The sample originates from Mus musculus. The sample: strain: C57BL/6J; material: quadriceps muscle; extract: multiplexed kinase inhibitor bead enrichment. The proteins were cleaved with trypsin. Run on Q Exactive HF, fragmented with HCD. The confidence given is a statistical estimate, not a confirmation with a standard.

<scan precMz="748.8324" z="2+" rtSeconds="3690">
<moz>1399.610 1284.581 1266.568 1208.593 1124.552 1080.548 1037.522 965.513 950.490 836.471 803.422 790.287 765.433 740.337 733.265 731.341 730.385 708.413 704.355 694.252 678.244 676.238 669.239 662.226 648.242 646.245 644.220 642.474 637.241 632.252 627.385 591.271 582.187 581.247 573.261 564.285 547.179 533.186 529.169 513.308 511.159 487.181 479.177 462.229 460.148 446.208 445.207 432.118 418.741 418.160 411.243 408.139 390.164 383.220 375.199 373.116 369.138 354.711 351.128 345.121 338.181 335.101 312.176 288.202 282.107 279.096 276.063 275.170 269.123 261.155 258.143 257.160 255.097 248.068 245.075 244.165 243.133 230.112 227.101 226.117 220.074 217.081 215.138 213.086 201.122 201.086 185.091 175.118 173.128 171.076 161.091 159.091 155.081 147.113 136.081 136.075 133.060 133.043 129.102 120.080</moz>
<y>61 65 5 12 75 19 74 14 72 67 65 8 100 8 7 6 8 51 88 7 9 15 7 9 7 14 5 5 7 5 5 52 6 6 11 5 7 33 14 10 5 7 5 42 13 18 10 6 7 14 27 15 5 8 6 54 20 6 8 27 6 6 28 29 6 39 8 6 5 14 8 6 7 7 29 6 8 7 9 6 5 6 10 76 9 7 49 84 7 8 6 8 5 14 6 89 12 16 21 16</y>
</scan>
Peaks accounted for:
175.118: y1
375.199: y3
462.229: y4
591.271: y5
704.355: y6
803.422: y7
950.490: y8
1037.522: y9
1124.552: y10
1284.581: y11
1399.610: y12
213.086: b2
373.116: b3
460.148: b4
547.179: b5
694.252: b6
445.207: y4-NH3
573.261: y5-H2O
1266.568: y11-H2O
529.169: b5-H2O
676.238: b6-H2O
185.091: a2
345.121: a3
201.086: internal AE
215.138: internal IE-CO
217.081: internal ES
220.074: internal C[+57.0215]S-CO
243.133: internal IE
248.068: internal C[+57.0215]S
276.063: internal DC[+57.0215]
335.101: internal C[+57.0215]SS
120.080: F immonium
133.043: C(cam) immonium
Putative IDs:
#1 PDC[+57.0215]SSFVIESAER	high
Mods: carbamidomethylation on C3
Precursor mass error: -7.4 ppm
Explained intensity: 52%
Bonds covered: 11 of 12
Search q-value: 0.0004
Protein: Myosin-binding protein C, fast-type (Mybpc2, Q5XKE0)